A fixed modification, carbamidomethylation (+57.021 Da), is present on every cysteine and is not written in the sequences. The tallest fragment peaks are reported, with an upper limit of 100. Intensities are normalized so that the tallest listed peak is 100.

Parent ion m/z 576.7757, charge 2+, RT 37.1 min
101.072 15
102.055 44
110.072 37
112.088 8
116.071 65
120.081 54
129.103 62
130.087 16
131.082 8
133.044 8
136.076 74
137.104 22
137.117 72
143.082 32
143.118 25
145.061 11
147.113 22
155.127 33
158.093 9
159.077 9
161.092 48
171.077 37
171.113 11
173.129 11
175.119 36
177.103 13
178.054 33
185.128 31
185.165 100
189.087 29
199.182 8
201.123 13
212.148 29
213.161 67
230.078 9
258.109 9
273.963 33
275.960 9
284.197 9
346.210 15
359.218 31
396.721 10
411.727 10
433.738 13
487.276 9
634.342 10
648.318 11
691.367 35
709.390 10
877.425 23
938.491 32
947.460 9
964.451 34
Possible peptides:
#1 STSGEGFQFGK(+8)	0.99
Elemental formula: C44[13C]6H73N11[15N]2O18
Mass error: +2.6 ppm
Intensity explained: 36%
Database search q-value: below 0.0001
Residues whose order the peaks leave open: S1-T2, G4-E5
Ions assigned:
y1: 155.127
y2: 212.148
y3: 359.218
y4: 487.276
y5: 634.342
y6: 691.367
y8: 877.425
y9: 964.451
b2: 189.087
y1-H2O: 137.117
b2-H2O: 171.077
b3-H2O: 258.109
a2: 161.092
imm. Q: 101.072
imm. E: 102.055
imm. F: 120.081

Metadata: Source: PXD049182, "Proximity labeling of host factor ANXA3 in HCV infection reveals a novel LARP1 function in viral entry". Proteolysis: trypsin. Tandem mass spectra were obtained on Q Exactive by means of HCD fragmentation.